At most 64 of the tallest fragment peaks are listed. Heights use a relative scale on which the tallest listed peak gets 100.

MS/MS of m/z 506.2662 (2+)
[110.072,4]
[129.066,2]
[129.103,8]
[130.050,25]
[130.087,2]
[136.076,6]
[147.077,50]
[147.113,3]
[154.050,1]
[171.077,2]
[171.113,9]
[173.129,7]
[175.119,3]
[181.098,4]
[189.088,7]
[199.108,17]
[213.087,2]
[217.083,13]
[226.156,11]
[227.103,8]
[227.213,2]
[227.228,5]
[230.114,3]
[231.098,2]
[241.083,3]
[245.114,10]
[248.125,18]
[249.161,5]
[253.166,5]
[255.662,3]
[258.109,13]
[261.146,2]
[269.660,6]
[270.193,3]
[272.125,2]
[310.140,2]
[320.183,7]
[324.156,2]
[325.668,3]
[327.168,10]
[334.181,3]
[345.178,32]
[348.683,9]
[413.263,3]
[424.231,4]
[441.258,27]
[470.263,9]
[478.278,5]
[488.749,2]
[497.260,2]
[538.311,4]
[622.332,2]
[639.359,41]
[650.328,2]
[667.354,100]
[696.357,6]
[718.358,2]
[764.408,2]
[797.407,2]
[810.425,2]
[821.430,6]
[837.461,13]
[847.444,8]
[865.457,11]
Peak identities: y1 +Q (147.077), y2 +T (248.125), y3 +P (345.178), b2 +LR (270.193), b4 +GN (441.258), b5 +P (538.311), b5++ (269.660), b6 +E (667.354), b6++ (334.181), b7 +P (764.408), b8 +T (865.457), y1-H2O (129.066), y1-NH3 (130.050), y2-H2O (230.114), y2-NH3 (231.098), y3-H2O (327.168), b2-NH3 (253.166), b4-NH3 (424.231), b5-NH3++ (261.146), b6-NH3 (650.328), b6-NH3++ (325.668), b8-H2O (847.444), a4 (413.263), a6 (639.359), a8 (837.461), precursor-H2O++ (497.260), int PT-CO (171.113), int PT-H2O (181.098), int PT (199.108), int PE (227.103), int PEP (324.156)
Assignment: LRGNPEPTQ (confidence 0.99)
Modifications: none
Molecular formula: C42H70N14O15
Precursor error: +3.3 ppm
Matched intensity: 72%
From protein: Myosin-11a isoform X2 (myh11a, A0A8M9QAD3)
Location: 1935-1943
Species: Danio rerio

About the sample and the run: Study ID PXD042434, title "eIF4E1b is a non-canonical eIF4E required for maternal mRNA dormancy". Sample origin: Danio rerio. Protease: trypsin. Precursor fragmentation: HCD.